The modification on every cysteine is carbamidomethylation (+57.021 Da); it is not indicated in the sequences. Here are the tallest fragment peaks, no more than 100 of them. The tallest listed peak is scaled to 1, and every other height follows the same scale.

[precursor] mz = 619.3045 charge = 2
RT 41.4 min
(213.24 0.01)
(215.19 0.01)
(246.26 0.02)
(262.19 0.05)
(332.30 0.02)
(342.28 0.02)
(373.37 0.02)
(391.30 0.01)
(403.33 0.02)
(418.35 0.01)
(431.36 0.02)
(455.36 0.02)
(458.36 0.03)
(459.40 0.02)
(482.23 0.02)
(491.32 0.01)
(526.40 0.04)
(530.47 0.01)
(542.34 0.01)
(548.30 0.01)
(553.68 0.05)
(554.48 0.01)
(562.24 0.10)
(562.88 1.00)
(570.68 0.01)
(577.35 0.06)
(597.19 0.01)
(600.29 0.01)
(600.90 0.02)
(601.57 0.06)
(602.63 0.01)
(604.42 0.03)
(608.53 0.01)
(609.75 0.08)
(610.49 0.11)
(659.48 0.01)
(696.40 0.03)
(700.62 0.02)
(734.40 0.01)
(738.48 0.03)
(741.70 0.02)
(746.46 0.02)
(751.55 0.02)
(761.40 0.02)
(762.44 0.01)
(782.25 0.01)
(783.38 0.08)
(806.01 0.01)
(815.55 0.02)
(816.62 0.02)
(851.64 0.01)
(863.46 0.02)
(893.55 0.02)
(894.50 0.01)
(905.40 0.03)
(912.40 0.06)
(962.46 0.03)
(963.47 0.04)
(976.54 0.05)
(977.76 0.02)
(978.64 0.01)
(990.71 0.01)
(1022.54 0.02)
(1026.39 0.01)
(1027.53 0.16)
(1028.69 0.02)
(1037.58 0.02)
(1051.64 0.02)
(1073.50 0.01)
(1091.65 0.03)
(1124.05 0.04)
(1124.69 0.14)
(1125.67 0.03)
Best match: IPDESLWEDK(+6)
Match confidence: very strong
Calculated mass: 1236.5970 Da | Share of listed intensity explained: 52% | Backbone bonds with an ion: 5 of 9 | Organism: Saccharomyces cerevisiae | Precursor neutral mass: 1236.594 Da | Residues whose order the peaks leave open: L6-K10
Identified fragments:
- y5, 696.40
- y6, 783.38
- y7, 912.40
- y8, 1027.53
- y9, 1124.69
- y9++, 562.88
- parent-H2O++, 610.49
- y8 isotope, 1028.69
- y9 isotope, 1125.67

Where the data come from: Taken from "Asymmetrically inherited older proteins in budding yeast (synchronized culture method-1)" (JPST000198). Sample species: Saccharomyces cerevisiae. Sample details: material: daughter cells; treatment: alpha-factor synchronization; time: one cell cycle after G1 release; fraction: fraction 2. The digestion used trypsin. The experiment used LTQ Orbitrap as its mass spectrometer. Fragment m/z values are accurate only to about 0.5.